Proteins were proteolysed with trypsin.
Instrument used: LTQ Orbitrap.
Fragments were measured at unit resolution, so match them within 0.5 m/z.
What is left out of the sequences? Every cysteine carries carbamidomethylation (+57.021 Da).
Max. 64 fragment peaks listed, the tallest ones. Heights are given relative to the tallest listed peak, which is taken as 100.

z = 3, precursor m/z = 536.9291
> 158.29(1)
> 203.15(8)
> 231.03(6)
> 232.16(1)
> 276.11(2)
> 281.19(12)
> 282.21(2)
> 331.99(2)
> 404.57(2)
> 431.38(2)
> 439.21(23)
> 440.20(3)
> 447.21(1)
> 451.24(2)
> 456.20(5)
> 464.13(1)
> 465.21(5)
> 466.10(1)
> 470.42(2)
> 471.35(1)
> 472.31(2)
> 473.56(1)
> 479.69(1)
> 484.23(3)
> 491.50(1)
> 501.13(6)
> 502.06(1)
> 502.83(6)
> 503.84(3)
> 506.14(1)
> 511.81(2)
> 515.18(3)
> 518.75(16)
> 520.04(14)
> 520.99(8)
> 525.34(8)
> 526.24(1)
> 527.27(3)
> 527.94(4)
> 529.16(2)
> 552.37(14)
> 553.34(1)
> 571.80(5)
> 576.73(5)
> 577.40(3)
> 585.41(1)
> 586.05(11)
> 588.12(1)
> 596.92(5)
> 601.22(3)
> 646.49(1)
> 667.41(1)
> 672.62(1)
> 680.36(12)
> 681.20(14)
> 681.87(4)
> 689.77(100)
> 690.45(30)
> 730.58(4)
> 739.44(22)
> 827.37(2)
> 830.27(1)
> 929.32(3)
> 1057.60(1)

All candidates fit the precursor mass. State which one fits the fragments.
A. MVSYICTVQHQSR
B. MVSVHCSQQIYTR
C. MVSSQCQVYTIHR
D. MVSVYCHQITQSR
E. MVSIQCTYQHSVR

Answer: B
Number of matched b and y ions: 5 for A, 17 for B, 5 for C, 9 for D and 6 for E.

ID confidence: 99%
Identified fragments:
  203.15 a2
  231.03 b2
  439.21 y3
  440.20 y3 isotope
  456.20 b8-H2O 2+
  465.21 b8 2+
  520.04 b9-H2O 2+ or y8-NH3 2+
  552.37 y4
  553.34 y4 isotope
  576.73 b10-H2O 2+
  586.05 b10 2+
  596.92 y9 2+
  680.36 y5
  681.20 y11-H2O 2+ or y11-NH3 2+
  689.77 y11 2+
  730.58 y12-H2O 2+
  739.44 y12 2+
  929.32 b8